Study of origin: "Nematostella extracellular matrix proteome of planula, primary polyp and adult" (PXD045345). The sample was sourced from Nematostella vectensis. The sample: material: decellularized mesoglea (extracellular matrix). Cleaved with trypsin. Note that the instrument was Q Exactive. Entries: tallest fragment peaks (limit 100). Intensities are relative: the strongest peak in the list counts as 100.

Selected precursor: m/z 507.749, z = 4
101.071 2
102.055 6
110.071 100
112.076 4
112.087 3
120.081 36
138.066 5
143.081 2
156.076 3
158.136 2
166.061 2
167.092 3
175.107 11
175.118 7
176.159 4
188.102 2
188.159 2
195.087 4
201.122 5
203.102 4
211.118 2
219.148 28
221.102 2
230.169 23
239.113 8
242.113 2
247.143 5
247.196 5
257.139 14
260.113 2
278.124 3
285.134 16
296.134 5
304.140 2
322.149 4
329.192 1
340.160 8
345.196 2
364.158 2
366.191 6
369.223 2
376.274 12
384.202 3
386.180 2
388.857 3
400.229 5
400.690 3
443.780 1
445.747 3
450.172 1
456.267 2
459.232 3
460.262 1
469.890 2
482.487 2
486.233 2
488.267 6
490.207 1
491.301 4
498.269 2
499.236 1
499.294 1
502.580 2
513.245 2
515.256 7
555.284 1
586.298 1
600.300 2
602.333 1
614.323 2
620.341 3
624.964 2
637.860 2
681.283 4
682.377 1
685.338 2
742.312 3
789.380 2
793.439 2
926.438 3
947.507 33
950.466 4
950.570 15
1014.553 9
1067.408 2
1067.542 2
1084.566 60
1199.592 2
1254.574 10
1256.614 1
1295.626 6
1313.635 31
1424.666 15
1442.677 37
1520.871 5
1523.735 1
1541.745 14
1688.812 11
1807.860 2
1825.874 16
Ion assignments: immonium E (102.06); immonium H (110.07); immonium R-NH3 (112.09); immonium F (120.08); internal HG-CO (167.09); a2 (175.11); internal HG (195.09); b2 (203.10); internal TH-CO (211.12); internal FV-CO (219.15); internal TH-H2O (221.10); intact tag (230.17); internal TH (239.11); internal FV (247.14); internal HF-CO (257.14); internal HF (285.13); b3-H2O (322.15); b3 (340.16); y1 (376.27); internal HFV (384.20); internal THF (386.18); y5^2 (445.75); y15^4 (482.49); y2 (491.30); internal HFVE (513.25); b5 (586.30); y8^2 (600.30); y3-H2O (602.33); y3 (620.34); y6 (947.51); y7-NH3 (1067.54); y7 (1084.57); y8 (1199.59); y9 (1256.61); y10-H2O (1295.63); y10 (1313.64); y11-H2O (1424.67); y11 (1442.68); y12-H2O (1523.74); y12 (1541.75); y13 (1688.81); y14-H2O (1807.86); y14 (1825.87)
Candidate: TTHFVEGGDHGNREDK(+229.16), confident
Elemental formula: C82[13C]4H131N26[15N]O30
Theoretical neutral mass: 2026.9660 Da
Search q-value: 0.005
Source protein: Large ribosomal subunit protein uL30 (NEMVEDRAFT_v1g245394, A7SHY5)
Organism: Nematostella vectensis
Neutral mass: 2026.967 Da
Order taken from the database: N12-R13